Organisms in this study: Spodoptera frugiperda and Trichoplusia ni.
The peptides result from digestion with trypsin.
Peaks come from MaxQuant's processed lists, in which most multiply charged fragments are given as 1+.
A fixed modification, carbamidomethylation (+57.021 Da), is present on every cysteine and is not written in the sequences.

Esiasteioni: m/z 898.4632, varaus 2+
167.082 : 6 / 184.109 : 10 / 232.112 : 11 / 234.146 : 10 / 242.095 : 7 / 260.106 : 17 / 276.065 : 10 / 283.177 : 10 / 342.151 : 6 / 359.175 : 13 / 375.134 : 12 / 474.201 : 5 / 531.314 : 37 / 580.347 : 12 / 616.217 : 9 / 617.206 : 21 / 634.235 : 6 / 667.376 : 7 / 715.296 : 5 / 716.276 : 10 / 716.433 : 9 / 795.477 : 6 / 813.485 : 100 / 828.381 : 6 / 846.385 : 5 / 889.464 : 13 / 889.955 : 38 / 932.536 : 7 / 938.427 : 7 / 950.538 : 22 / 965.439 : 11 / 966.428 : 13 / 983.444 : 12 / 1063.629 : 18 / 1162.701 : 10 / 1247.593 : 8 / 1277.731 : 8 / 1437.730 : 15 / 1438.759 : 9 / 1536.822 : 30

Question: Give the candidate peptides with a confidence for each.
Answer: QMVCDVLHPGKPTVSK
Chance of being right: 0.99

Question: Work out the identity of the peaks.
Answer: a2 (232.112) | y2 (234.146) | b2-H2O (242.095) | b2 (260.106) | int. CD (276.065) | int. PGK (283.177) | b3-NH3 (342.151) | b3 (359.175) | int. VCD (375.134) | int. VCDV (474.201) | y5 (531.314) | int. PGKPTV (580.347) | b5-H2O (616.217) | b5-NH3 (617.206) | b5 (634.235) | b6-H2O (715.296) | b6-NH3 (716.276) | y7 (716.433) | y8-H2O (795.477) | y8 (813.485) | b7-H2O (828.381) | b7 (846.385) | prec-H2O++ (889.464) | prec-NH3++ (889.955) | y9-H2O (932.536) | y9 (950.538) | b8-H2O (965.439) | b8-NH3 (966.428) | b8 (983.444) | y10 (1063.629) | y11 (1162.701) | b11-H2O (1247.593) | y12 (1277.731) | y14 (1536.822)